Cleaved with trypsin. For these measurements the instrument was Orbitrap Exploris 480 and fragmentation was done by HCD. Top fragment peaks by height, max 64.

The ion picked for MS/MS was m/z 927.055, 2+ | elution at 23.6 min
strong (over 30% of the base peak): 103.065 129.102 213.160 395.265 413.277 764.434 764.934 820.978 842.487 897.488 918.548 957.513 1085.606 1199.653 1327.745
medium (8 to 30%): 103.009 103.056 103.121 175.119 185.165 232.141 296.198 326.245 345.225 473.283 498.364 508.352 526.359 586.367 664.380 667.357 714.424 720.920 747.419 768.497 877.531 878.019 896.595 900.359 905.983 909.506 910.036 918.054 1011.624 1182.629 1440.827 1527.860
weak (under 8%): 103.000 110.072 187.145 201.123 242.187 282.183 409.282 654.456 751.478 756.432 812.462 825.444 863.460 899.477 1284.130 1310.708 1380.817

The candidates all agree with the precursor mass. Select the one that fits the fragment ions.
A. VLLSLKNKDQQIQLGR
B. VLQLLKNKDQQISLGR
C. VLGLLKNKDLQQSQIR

Result: A, VLLSLKNKDQQIQLGR.

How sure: confident
Matched peaks:
- y1, 175.119
- a2, 185.165
- internal LS, 201.123
- b2, 213.160
- y2, 232.141
- internal LK, 242.187
- b3, 326.245
- y3, 345.225
- b4-H2O, 395.265
- b4, 413.277
- y4, 473.283
- a5, 498.364
- b5-H2O, 508.352
- b5, 526.359
- y5, 586.367
- b6, 654.456
- y11(2+), 664.380
- y6, 714.424
- y12(2+), 720.920
- b7-NH3, 751.478
- y13(2+), 764.434
- y13(2+) iso1, 764.934
- b7, 768.497
- y14-NH3(2+), 812.462
- y14(2+), 820.978
- y7, 842.487
- b8, 896.595
- parent-H2O(2+), 918.054
- parent-NH3(2+), 918.548
- y8, 957.513
- b9, 1011.624
- y9, 1085.606
- y10-NH3, 1182.629
- y10, 1199.653
- y11-NH3, 1310.708
- y11, 1327.745
- b12, 1380.817
- y12, 1440.827
- y13, 1527.860